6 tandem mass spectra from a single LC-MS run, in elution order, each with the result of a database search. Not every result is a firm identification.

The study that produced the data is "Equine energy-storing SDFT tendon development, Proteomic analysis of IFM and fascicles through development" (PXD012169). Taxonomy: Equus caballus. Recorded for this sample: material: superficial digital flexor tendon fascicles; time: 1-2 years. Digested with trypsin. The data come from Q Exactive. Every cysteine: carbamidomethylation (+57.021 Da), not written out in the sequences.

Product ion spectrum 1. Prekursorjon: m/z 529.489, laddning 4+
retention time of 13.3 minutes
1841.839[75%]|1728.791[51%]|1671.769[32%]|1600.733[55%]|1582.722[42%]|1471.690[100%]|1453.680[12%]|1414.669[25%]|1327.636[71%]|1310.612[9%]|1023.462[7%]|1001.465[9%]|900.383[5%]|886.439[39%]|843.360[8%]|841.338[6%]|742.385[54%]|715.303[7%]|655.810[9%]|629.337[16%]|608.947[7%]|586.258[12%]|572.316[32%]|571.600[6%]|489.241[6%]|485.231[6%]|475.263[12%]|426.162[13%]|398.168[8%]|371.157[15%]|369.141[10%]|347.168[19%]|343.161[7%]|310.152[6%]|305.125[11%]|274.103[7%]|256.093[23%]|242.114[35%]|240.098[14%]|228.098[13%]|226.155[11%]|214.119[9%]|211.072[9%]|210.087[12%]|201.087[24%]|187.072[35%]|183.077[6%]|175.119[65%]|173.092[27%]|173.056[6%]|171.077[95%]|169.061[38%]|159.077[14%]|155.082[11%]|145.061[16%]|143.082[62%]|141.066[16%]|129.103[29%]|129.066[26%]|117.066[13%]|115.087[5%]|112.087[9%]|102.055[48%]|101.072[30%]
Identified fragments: 175.119 y1 +R, 347.168 y3 +GD, 475.263 y4 +K, 572.316 y5 +P, 629.337 y6 +G, 742.385 y7 +P[Oxidation], 886.439 y9 +GS, 1001.465 y10 +D, 1327.636 y13 +P[Oxidation]GR, 1414.669 y14 +S, 1471.690 y15 +G, 1600.733 y16 +E, 1671.769 y17 +A, 1728.791 y18 +G, 1841.839 y19 +P[Oxidation], 187.072 b2 +EG, 274.103 b3 +S, 1310.612 y13-NH3, 655.810 y13-NH3 2+, 1453.680 y15-H2O, 1582.722 y16-H2O, 169.061 b2-H2O, 256.093 b3-H2O, 369.141 b4-H2O, 426.162 b5-H2O, 102.055 a1, 159.077 a2, 101.072 internal GA-CO, 117.066 internal GS-CO, 129.066 internal GA, 143.082 internal P[Oxidation]G-CO, 145.061 internal GS, 155.082 internal GP, 171.077 internal P[Oxidation]G, 173.056 internal DG, 173.092 internal SP[Oxidation]-CO, 183.077 internal SP[Oxidation]-H2O, 201.087 internal SP[Oxidation], 226.155 internal PK, 242.114 internal P[Oxidation]GA, 371.157 internal P[Oxidation]GAE, 586.258 internal P[Oxidation]GRDGS, 112.087 imm R-NH3
Assignment: EGSP[Oxidation]GAEGSP[Oxidation]GRDGSP[Oxidation]GPKGDR
Confidence in the match: favoured
Neutral mass: 2113.927 Da

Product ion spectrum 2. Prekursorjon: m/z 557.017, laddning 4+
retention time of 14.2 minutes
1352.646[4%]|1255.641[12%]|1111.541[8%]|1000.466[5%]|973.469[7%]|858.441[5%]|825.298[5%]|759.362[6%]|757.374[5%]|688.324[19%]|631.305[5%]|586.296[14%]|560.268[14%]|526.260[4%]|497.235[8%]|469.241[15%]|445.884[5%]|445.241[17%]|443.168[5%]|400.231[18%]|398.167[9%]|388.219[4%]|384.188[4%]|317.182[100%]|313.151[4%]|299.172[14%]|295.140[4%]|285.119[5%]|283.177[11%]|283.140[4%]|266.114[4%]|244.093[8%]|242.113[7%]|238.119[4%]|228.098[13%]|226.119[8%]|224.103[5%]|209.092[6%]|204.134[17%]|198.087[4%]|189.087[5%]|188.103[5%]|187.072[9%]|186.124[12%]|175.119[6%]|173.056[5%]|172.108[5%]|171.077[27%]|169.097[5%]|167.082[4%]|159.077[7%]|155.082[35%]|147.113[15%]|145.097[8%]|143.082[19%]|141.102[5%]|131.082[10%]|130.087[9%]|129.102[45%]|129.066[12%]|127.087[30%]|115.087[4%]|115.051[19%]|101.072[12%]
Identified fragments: 147.113 y1 +K, 204.134 y2 +G, 317.182 y3 +P[Oxidation], 388.219 y4 +A, 445.241 y5 +G, 560.268 y6 +D, 631.305 y7 +A, 688.324 y8 +G, 759.362 y9 +A, 1000.466 y12 +PGS, 115.051 b2 +GG, 228.098 b3 +P[Oxidation], 285.119 b4 +G, 129.102 y1-H2O, 130.087 y1-NH3, 186.124 y2-H2O, 299.172 y3-H2O, 224.103 internal PGS-H2O, 242.113 internal PGS, 244.093 internal GAD, 313.151 internal PGSA, 398.167 internal P[Oxidation]GGP[Oxidation]G, 497.235 internal P[Oxidation]GGP[Oxidation]GV
Assignment: GGP[Oxidation]GGP[Oxidation]GVKGDKGEPGSAGADGAP[Oxidation]GK
Confidence in the match: favoured
Runners-up: GGP[Oxidation]GGPGVKGDKGEP[Oxidation]GSAGADGAP[Oxidation]GK (outside chance)
Neutral mass: 2224.039 Da

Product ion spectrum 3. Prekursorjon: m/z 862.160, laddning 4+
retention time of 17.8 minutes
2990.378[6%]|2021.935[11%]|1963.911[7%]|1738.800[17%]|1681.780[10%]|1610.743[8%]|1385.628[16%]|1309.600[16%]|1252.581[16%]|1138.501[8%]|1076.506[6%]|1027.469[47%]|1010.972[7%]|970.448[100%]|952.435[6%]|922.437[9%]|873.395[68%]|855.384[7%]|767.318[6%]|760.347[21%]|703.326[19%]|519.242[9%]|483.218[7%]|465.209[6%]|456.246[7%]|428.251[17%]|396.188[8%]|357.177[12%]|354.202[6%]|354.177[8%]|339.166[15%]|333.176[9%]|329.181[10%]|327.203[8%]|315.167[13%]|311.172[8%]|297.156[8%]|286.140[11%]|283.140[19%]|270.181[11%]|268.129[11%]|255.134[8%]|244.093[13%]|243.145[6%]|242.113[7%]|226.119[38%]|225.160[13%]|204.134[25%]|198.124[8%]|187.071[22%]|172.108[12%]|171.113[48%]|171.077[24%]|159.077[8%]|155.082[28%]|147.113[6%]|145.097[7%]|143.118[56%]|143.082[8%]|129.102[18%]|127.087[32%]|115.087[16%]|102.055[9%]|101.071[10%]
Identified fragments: 147.113 y1 +K, 204.134 y2 +G, 333.176 y3 +E, 519.242 y5 +GE, 703.326 y7 +PS, 760.347 y8 +G, 873.395 y9 +P[Oxidation], 970.448 y10 +P, 1027.469 y11 +G, 1252.581 y13 +PQ, 1309.600 y14 +G, 2990.378 y33, 171.113 b2 +GL, 270.181 b3 +V, 327.203 b4 +G, 456.246 b5 +E, 129.102 y1-H2O, 315.167 y3-H2O, 855.384 y9-H2O, 952.435 y10-H2O, 1138.501 y12-NH3, 143.118 a2, 428.251 a5, 115.087 internal AA-CO, 127.087 internal GP-CO, 143.082 internal AA, 155.082 internal GP, 159.077 internal GE-CO, 171.077 internal P[Oxidation]G, 187.071 internal GE, 198.124 internal PQ-CO, 226.119 internal PQ, 242.113 internal P[Oxidation]GA, 243.145 internal NK, 268.129 internal P[Oxidation]GP, 283.140 internal GPQ, 286.140 internal VGE, 297.156 internal AAGP, 339.166 internal P[Oxidation]GPA, 354.177 internal AGPQ, 396.188 internal QGPP[Oxidation], 483.218 internal P[Oxidation]GPAGS, 101.071 imm Q, 102.055 imm E
Assignment: GLVGEP[Oxidation]GPAGSKGESGNKGEP[Oxidation]GAAGPQGPP[Oxidation]GPSGEEGK
Confidence in the match: outside chance
Neutral mass: 3444.611 Da

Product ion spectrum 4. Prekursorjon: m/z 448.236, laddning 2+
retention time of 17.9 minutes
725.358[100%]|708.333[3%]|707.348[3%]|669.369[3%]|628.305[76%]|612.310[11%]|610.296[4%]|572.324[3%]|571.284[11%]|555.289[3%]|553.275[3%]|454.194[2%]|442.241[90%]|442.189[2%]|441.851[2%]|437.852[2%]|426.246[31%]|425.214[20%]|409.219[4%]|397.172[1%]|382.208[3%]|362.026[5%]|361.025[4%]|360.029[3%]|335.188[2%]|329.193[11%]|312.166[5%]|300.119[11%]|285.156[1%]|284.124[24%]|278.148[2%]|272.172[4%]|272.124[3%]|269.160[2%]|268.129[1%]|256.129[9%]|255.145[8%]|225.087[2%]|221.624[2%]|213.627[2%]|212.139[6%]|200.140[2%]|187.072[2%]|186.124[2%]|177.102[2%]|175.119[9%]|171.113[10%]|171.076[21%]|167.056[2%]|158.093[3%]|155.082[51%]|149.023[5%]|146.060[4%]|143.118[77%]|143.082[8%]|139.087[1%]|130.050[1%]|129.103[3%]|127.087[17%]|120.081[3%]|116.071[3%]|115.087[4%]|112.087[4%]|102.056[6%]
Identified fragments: 175.119 y1 +R, 272.172 y2 +P, 329.193 y3 +G, 442.241 y4 +P[Oxidation], 221.624 y4 2+, 571.284 y5 +E, 628.305 y6 +G, 725.358 y7 +P, 171.113 b2 +GL, 158.093 y1-NH3, 255.145 y2-NH3, 312.166 y3-NH3, 425.214 y4-NH3, 553.275 y5-H2O, 610.296 y6-H2O, 707.348 y7-H2O, 708.333 y7-NH3, 143.118 a2, 127.087 internal PG-CO, 143.082 internal P[Oxidation]G-CO, 155.082 internal PG, 171.076 internal P[Oxidation]G, 187.072 internal GE, 268.129 internal P[Oxidation]GP, 284.124 internal PGE, 300.119 internal GEP[Oxidation], 397.172 internal PGEP[Oxidation], 454.194 internal PGEP[Oxidation]G, 102.056 imm E, 112.087 imm R-NH3
Assignment: GLPGEP[Oxidation]GPR
Confidence in the match: favoured
Neutral mass: 894.457 Da

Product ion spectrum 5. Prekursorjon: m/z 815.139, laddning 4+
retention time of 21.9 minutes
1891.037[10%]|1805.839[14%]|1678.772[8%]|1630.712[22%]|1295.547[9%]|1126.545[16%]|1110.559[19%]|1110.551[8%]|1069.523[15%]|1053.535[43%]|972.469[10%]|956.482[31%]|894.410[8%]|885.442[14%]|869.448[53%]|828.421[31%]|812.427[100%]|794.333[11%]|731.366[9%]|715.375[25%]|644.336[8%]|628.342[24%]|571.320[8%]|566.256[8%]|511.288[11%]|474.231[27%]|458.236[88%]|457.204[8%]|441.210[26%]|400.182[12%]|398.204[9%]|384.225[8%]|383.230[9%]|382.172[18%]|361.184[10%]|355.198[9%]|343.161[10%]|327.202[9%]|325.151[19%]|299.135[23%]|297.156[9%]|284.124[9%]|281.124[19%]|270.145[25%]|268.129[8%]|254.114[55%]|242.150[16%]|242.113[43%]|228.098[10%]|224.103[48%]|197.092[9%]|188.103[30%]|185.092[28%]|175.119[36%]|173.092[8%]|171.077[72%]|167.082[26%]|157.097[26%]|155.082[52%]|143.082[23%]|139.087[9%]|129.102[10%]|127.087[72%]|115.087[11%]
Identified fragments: no assignments
Assignment: unassigned
Neutral mass: 3256.527 Da

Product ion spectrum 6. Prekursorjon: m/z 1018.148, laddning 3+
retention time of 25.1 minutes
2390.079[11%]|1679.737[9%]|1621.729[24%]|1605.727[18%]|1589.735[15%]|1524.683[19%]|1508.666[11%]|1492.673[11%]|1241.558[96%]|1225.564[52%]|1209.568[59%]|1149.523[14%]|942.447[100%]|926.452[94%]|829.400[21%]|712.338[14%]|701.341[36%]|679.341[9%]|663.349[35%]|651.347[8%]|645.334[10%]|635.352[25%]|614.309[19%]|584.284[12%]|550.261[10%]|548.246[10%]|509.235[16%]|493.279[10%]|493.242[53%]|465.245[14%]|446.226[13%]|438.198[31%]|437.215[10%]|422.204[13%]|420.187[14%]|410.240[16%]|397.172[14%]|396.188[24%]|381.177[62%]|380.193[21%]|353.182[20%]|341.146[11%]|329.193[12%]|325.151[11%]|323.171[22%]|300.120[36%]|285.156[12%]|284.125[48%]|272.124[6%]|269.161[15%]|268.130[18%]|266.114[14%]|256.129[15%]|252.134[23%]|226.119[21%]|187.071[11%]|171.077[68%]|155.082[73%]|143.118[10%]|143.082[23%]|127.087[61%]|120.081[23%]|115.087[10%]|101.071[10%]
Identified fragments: 329.193 y3 +GPR, 614.309 y6 +GPM, 701.341 y7 +S, 829.400 y9 +GA, 942.447 y10 +P[Oxidation], 1225.564 y13 +PGE, 1524.683 y16 +P[Oxidation]GE, 1621.729 y17 +P, 2390.079 y25, 663.349 b8, 323.171 b4-H2O, 645.334 b8-H2O, 143.118 a2, 635.352 a8, 226.119 internal PGA, 252.134 internal GPP, 266.114 internal GEP-H2O, 268.130 internal P[Oxidation]GP, 284.125 internal GEP, 300.120 internal P[Oxidation]GE, 325.151 internal GPP[Oxidation]G, 341.146 internal GEPG, 380.193 internal PGPQ, 396.188 internal QGPP[Oxidation], 397.172 internal PP[Oxidation]GE, 422.204 internal P[Oxidation]GPPG, 437.215 internal PGPQG, 493.242 internal P[Oxidation]GPPGA, 584.284 internal PGPQGF, 101.071 imm Q, 120.081 imm F
Assignment: GLP[Oxidation]GPPGAPGPQGFQGPP[Oxidation]GEPGEP[Oxidation]GASGPMGPR
Confidence in the match: outside chance
Runners-up: GLP[Oxidation]GPPGAPGPQGFQGPP[Oxidation]GEP[Oxidation]GEPGASGPMGPR (outside chance)
Neutral mass: 3051.422 Da